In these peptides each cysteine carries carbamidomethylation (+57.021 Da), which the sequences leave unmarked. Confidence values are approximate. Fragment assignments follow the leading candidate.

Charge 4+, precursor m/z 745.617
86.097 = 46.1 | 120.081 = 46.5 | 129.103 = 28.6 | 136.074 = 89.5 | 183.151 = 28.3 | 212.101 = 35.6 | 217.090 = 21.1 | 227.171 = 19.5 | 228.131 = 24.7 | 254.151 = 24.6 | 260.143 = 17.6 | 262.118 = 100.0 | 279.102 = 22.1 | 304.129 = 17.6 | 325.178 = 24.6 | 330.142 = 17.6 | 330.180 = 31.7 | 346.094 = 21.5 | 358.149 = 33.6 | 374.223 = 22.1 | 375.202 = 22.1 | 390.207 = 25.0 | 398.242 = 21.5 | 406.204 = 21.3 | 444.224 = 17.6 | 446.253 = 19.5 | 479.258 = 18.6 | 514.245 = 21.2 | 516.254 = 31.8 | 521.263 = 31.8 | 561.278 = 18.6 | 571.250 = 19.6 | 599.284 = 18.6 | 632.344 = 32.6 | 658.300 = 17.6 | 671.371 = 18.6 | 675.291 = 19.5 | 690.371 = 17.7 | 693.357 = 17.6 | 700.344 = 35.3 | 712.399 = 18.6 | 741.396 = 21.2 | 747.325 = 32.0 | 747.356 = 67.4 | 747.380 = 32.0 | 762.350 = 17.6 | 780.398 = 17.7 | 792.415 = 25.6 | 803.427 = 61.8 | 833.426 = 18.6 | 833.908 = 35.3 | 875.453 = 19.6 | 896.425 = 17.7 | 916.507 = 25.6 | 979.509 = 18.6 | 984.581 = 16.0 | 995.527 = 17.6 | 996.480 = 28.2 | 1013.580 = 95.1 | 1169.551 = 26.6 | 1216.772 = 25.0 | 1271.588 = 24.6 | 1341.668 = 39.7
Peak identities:
ion	m/z
b2	262.118
imm. Y	136.074
y6	747.356
imm. F	120.081
imm. L/I	86.097
y4	521.263
y1-H2O	129.103
y9	1169.551
y3	390.207
b3	375.202
y7	875.453
y14 2+	833.426
Interpretation: FNIIASLYDYNPNLATYMKPEMWGK
Reliability: probable
Modified residues: none; Formula: C139H203N31O38S2

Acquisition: organism=Homo sapiens. Proteins were subjected to digestion with trypsin. Tandem mass spectra were obtained on TripleTOF 5600.